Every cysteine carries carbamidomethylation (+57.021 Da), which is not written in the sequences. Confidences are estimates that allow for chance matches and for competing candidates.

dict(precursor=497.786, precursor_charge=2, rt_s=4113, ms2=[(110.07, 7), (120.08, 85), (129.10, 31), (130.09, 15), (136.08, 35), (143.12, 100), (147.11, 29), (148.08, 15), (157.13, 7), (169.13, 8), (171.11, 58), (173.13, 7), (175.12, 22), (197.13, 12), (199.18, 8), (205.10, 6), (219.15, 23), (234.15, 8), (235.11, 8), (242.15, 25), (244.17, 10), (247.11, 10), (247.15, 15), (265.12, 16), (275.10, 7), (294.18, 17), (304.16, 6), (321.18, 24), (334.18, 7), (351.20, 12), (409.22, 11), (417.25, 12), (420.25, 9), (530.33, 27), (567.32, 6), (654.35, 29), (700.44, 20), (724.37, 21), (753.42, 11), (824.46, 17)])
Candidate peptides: {"GLAVSFVSSK": "99%"}
Calculated monoisotopic mass: 993.5495 Da
Intensity explained: 63%
Bond coverage: 8 of 9
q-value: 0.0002
Protein match: ATP-dependent RNA helicase SUB2 (SUB2, A0A1D8PKZ3)
Position in protein: 391-400
Species: Candida albicans
Measured neutral mass: 993.557 Da
Residues whose order the peaks leave open: G1-L2
Assigned peaks: 147.11 y1, 234.15 y2, 321.18 y3, 420.25 y4, 567.32 y5, 654.35 y6, 753.42 y7, 824.46 y8, 171.11 b2, 242.15 b3, 129.10 y1-H2O, 130.09 y1-NH3, 143.12 a2, 219.15 internal FV-CO, 235.11 internal SF, 247.15 internal FV, 334.18 internal VSF, 120.08 imm F

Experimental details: The analysed material came from Candida albicans. Experimental condition: material: isolated mitochondria; extract: FASP trypsin digest. The protease used was trypsin. Spectra were acquired by HCD fragmentation; the instrument was LTQ Orbitrap Elite.